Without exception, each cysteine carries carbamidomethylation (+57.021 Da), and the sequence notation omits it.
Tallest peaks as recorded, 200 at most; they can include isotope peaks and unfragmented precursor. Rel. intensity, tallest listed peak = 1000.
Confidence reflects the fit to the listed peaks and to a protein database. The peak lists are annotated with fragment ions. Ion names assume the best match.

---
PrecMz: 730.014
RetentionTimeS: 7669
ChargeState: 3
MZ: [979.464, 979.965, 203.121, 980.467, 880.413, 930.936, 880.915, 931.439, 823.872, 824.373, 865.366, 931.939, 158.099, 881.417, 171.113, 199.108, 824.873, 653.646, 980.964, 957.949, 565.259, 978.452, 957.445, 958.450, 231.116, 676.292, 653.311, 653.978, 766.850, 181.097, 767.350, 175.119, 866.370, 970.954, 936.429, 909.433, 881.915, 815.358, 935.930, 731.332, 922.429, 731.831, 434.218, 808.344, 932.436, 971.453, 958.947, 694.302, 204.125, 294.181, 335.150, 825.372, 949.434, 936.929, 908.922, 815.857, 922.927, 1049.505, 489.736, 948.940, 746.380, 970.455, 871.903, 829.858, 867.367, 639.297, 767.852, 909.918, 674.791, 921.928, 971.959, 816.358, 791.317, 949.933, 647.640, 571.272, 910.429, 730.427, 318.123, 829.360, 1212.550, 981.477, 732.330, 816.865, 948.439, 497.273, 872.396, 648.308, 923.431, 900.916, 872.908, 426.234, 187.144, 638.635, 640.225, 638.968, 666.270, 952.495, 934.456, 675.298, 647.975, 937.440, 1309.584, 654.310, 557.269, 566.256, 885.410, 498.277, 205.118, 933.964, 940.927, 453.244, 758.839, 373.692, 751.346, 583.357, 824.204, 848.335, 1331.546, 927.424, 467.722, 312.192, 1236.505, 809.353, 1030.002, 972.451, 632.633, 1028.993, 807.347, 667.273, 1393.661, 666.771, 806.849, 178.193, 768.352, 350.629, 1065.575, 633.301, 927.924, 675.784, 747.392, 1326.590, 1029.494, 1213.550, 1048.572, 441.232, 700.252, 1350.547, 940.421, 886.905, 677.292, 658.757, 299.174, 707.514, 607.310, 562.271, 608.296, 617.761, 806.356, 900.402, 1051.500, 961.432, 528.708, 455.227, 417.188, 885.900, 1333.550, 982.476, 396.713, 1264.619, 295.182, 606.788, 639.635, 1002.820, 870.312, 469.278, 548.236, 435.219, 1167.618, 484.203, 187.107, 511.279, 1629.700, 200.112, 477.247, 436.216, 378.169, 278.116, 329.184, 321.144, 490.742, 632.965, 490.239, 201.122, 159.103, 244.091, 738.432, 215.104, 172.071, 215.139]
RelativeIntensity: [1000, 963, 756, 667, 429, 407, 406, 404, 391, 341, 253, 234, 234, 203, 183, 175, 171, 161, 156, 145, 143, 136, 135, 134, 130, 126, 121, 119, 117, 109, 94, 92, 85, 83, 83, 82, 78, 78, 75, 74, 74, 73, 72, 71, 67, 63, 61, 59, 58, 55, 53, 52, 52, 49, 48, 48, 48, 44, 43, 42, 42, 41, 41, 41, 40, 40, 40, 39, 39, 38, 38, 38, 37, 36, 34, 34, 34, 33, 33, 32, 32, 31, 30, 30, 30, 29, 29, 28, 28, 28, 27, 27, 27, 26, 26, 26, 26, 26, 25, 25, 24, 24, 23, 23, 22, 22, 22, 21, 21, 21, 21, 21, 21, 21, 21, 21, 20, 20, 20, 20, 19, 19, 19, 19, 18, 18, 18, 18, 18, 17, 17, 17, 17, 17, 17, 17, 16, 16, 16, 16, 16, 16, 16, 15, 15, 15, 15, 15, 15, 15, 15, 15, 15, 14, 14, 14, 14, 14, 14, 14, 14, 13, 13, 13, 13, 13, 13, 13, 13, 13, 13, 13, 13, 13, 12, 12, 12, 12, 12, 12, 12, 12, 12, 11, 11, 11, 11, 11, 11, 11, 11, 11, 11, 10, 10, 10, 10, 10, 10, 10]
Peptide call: no peptide assigned
Precursor neutral mass: 2187.020 Da

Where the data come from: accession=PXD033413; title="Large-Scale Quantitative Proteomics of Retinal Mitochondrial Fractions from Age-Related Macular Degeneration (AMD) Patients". Sampled organism(s): Homo sapiens. Sample conditions: material: retinal pigment epithelium, organelle-enriched fraction; clinical group: early AMD (Minnesota Grading System stage 2). The protein sample was treated with trypsin for digestion. Data acquired on Orbitrap Fusion Lumos.